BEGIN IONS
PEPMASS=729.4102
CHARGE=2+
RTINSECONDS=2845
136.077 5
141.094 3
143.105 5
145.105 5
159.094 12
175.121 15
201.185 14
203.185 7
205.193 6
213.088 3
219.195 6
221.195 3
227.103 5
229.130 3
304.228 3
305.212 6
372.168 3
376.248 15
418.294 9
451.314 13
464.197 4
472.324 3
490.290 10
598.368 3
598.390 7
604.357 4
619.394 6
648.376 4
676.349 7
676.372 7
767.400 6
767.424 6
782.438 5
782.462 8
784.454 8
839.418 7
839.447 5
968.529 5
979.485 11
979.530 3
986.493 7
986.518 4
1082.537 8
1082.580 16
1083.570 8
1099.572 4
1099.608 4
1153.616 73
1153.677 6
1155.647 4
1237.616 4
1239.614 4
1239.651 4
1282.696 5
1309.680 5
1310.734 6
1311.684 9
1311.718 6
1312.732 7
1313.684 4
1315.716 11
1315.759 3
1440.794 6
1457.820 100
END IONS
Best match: [iTRAQ8plex]-ANWYFLLAR (0.99)
Mods: an iTRAQ 8-plex tag on the N-terminus; Theoretical neutral mass: 1456.8134 Da; Precursor error: -5.2 ppm; Intensity explained: 40%; Backbone bonds with an ion: 7 of 8; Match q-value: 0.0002; From protein: Medium-chain specific acyl-CoA dehydrogenase, mitochondrial (ALDH1A3, A0ABI7Y1A1); Position in protein: 258-266; Taxon: Felis catus
Interpreted peaks:
m/z 175.121: y1
m/z 472.324: y4
m/z 619.394: y5
m/z 782.462: y6
m/z 968.529: y7
m/z 1082.580: y8
m/z 376.248: b1
m/z 490.290: b2
m/z 676.372: b3
m/z 839.447: b4
m/z 986.493: b5
m/z 1099.572: b6
m/z 229.130: y2-NH3
m/z 648.376: a3
m/z 1457.820: precursor
m/z 136.077: imm. Y
m/z 159.094: imm. W
m/z 305.212: cleaved tag

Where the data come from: Organism: Felis catus. The sample: time: 7 days post-infection. Digestion of the proteins employed trypsin. Instrument used: TripleTOF 5600.